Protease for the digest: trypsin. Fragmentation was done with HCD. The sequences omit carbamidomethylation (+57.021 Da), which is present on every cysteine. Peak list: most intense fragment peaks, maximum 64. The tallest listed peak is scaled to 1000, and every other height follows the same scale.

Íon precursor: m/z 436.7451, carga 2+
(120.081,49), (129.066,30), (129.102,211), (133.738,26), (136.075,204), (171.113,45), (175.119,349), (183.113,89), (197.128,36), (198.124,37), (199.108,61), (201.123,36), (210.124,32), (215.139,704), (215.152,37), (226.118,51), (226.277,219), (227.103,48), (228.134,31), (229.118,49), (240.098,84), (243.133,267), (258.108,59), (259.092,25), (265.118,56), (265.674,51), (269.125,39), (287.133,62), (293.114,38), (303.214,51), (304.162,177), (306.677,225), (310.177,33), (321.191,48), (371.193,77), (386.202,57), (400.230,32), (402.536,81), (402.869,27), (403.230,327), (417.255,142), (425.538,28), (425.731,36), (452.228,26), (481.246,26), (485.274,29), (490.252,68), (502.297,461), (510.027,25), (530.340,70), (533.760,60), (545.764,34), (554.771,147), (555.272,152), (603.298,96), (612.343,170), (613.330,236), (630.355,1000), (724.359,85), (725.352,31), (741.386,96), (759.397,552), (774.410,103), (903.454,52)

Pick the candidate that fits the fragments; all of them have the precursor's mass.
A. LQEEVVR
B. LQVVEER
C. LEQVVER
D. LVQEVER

C, peptide LEQVVER.

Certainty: very high, 99%
Fragment annotation: 175.119 (y1); 201.123 (int(VE-CO)); 215.139 (a2); 228.134 (int(QV)); 229.118 (int(VE)); 240.098 (int(EQ-H2O)); 243.133 (b2); 258.108 (int(EQ)); 287.133 (y2-NH3); 304.162 (y2); 306.677 (y5-H2O²⁺); 371.193 (b3); 386.202 (y3-NH3); 403.230 (y3); 485.274 (y4-NH3); 502.297 (y4); 612.343 (y5-H2O); 613.330 (y5-NH3); 630.355 (y5); 741.386 (y6-H2O); 759.397 (y6)